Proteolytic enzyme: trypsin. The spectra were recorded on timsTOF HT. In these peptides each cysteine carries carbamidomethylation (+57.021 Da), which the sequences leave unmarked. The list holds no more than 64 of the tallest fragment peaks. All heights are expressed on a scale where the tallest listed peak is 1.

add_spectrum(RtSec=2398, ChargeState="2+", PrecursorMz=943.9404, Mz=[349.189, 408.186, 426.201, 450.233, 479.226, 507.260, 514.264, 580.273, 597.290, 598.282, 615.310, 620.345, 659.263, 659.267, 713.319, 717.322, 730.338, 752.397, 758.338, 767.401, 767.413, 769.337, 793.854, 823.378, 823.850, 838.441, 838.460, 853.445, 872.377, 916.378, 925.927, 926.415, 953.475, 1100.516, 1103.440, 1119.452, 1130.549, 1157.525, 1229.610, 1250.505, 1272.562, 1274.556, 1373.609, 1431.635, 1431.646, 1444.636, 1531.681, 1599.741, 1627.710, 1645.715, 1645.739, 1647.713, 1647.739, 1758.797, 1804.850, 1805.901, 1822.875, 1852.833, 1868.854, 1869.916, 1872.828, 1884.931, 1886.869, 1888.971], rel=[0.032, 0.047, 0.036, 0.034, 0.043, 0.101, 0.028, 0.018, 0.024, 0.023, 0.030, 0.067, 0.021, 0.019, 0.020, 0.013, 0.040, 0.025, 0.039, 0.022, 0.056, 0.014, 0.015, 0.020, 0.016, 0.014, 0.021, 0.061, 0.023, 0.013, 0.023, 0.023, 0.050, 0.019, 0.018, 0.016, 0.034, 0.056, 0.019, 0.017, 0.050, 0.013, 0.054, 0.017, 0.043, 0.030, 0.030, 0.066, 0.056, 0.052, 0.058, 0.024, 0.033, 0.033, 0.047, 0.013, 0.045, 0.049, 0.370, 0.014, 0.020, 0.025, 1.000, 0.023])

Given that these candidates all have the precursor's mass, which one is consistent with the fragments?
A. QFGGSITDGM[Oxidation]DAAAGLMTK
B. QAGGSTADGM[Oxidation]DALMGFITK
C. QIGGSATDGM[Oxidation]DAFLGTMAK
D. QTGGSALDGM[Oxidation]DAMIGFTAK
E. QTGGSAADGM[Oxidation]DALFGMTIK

(C)
Matches among the b and y ions: 2 for A, 1 for B, 18 for C, 9 for D and 1 for E.

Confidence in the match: 99%
Peak annotations: 349.189 = y3+, 426.201 = b5-NH3+, 450.233 = y4+, 507.260 = y5+, 514.264 = b6+, 597.290 = b7-H2O+, 598.282 = b7-NH3+, 615.310 = b7+, 620.345 = y6+, 713.319 = b8-NH3+, 730.338 = b8+, 767.413 = y7+, 769.337 = b9-H2O+, 838.441 = y8+, 916.378 = b10-H2O+, 953.475 = y9+, 1100.516 = y10+, 1103.440 = b12-NH3+, 1157.525 = y11+, 1250.505 = b13-NH3+, 1272.562 = y12+, 1373.609 = y13+, 1444.636 = y14+, 1531.681 = y15+, 1627.710 = y17-H2O+, 1645.715 = y17+, 1758.797 = y18+, 1886.869 = precursor+
Apparently also in the isolation window: WVDEEVNYTQNYLSK [z=2] - 659.267 = b5+, 752.397 = y6+, 758.338 = b6+, 853.445 = y7+, 872.377 = b7+, 1130.549 = y9+, 1229.610 = y10+